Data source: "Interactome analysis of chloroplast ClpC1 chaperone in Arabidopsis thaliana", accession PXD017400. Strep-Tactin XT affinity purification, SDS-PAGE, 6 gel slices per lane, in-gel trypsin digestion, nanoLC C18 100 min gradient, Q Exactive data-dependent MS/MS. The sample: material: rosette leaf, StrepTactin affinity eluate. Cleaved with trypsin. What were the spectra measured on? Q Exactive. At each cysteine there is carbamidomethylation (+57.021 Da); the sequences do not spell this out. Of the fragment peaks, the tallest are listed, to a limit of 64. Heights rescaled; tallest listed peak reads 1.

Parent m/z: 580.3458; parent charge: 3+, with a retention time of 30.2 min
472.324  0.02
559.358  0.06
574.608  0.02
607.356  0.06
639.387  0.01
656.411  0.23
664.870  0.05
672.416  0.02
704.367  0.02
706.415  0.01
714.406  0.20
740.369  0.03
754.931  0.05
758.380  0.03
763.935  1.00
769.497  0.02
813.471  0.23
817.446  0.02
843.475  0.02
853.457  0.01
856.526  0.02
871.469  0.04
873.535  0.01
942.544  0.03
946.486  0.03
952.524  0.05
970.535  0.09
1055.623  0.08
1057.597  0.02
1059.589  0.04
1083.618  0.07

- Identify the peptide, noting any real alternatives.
  IVVVDRNSSLPSLIAR [99%]

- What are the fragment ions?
  472.324 -> y4, 559.358 -> y5, 607.356 -> y11²⁺, 639.387 -> y6-NH3, 656.411 -> y6, 664.870 -> y12²⁺, 714.406 -> y13²⁺, 754.931 -> y14-H2O²⁺, 763.935 -> y14²⁺, 769.497 -> y7, 813.471 -> y15²⁺, 856.526 -> y8, 942.544 -> a9, 952.524 -> b9-H2O, 970.535 -> b9, 1055.623 -> a10, 1057.597 -> y10, 1083.618 -> b10

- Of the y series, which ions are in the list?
  y4, y5, y6, y7, y8, y10, y11, y12, y13, y14 and y15.

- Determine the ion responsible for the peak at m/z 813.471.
  The signal at m/z 813.471 corresponds to y15²⁺, namely the last 15 residues (VVVDRNSSLPSLIAR), charge 2+.

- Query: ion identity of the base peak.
  The peak at m/z 763.935 is y14²⁺: the last 14 residues (VVDRNSSLPSLIAR), charge 2+.